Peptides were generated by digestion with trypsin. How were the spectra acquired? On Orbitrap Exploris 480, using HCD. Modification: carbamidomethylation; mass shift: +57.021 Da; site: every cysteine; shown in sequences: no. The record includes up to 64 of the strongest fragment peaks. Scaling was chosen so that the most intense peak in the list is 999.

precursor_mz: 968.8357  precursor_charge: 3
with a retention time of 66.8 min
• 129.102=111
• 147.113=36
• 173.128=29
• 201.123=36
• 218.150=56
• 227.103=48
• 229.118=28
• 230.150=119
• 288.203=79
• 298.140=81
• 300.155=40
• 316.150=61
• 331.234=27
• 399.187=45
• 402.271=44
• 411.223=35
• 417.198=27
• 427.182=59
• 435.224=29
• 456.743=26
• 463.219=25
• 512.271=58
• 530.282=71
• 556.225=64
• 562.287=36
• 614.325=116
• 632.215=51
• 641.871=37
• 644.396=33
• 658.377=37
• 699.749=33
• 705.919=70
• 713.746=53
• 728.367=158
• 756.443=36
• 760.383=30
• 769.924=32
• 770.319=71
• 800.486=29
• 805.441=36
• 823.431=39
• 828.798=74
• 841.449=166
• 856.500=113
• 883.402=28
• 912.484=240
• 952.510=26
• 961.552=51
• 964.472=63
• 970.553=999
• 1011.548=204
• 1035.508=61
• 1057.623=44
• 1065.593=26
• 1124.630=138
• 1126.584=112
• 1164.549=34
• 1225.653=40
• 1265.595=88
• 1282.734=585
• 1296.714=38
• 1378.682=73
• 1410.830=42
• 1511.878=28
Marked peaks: y2+ +LR 288.203, y5+ +PND 614.325, y6+ +N 728.367, y10+ 1126.584, y11+ +V 1225.653, b8+ 841.449, b9+ +A 912.484, b9++ 456.743, b10+ +V 1011.548, b11+ +L 1124.630, b8-H2O+ 823.431, PEA internal 298.140, LPEA internal 411.223, PEAE internal 427.182, PEAEE internal 556.225
Putative peptide: IHTSTTTVAVLPEAEEVDVAINPNDLR
Confidence: 0.90
Theoretical neutral mass: 2903.4876 Da